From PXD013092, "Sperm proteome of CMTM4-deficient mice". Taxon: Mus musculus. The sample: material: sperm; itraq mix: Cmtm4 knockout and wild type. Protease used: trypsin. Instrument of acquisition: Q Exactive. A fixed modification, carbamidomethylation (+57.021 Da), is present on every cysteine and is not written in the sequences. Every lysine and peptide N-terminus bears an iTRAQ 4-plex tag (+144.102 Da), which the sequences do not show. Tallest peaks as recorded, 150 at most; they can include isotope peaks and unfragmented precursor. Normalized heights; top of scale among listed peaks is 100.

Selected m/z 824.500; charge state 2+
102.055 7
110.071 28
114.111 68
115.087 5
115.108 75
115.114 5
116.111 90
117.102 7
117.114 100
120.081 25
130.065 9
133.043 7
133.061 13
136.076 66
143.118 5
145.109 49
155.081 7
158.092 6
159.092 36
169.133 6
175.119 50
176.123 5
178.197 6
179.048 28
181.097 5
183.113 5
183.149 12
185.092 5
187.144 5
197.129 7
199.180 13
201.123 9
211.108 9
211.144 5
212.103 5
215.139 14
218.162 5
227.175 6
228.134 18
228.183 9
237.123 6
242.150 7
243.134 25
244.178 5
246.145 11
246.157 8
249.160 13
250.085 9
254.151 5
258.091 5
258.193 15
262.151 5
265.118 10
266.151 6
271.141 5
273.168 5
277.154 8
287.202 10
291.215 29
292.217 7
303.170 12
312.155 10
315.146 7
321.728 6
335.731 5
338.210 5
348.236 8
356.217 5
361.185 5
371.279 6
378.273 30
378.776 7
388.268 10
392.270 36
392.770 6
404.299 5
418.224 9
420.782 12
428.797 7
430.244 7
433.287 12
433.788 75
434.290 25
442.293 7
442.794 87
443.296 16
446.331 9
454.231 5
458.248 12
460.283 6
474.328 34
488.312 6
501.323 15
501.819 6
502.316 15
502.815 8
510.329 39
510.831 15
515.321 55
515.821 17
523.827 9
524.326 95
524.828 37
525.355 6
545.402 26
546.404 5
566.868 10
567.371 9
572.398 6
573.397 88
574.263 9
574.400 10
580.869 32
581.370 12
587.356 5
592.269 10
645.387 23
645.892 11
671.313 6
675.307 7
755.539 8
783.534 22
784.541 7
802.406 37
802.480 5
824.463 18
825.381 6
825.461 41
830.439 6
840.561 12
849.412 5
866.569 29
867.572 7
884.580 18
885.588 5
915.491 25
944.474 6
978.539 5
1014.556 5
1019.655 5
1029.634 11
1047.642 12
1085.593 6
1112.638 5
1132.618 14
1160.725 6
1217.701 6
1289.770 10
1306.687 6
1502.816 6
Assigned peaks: 133.061 y1 +N, 246.145 y2 +L, 474.328 b2 +GK, 573.397 b3 +V, 783.534 b5 +PI, 884.580 b6 +T, 442.794 b6²⁺, 1047.642 b7 +Y, 524.326 b7²⁺, 1160.725 b8 +L, 580.869 b8²⁺, 1289.770 b9 +E, 645.387 b9²⁺, 228.134 y2-H2O, 866.569 b6-H2O, 433.788 b6-H2O²⁺, 1029.634 b7-H2O, 515.321 b7-H2O²⁺, 446.331 a2, 545.402 a3, 755.539 a5, 1019.655 a7, 169.133 internal-VP-CO, 183.149 internal-PI-CO, 187.144 internal-IT-CO, 197.129 internal-VP, 199.180 internal-LL-CO, 211.144 internal-PI, 215.139 internal-IT, 227.175 internal-LL, 237.123 internal-TY-CO, 243.134 internal-LE, 249.160 internal-YL-CO, 265.118 internal-TY, 277.154 internal-YL, 338.210 internal-LEL-H2O, 356.217 internal-LEL, 102.055 imm. E, 136.076 imm. Y, 145.109 whole tag, 114.111 reporter ion, 115.108 reporter ion, 115.114 reporter ion, 116.111 reporter ion, 117.102 reporter ion, 117.114 reporter ion, 434.290 b6-H2O²⁺+i, 443.296 b6²⁺+i, 515.821 b7-H2O²⁺+i, 524.828 b7²⁺+i, 546.404 a3+i, 574.400 b3+i, 581.370 b8²⁺+i, 645.892 b9²⁺+i, 784.541 b5+i, 867.572 b6-H2O+i, 885.588 b6+i
Peptide call: GKVPITYLELLN (confidence 0.99)
Modifications: only the fixed ones; Formula: C72[13C]6H130N16[15N]2O20; Calculated monoisotopic mass: 1646.9851 Da; Intensity explained: 59%; Backbone bonds with an ion: 9 of 11; Taxon: Mus musculus; Residues whose order the peaks leave open: G1-K2, P4-I5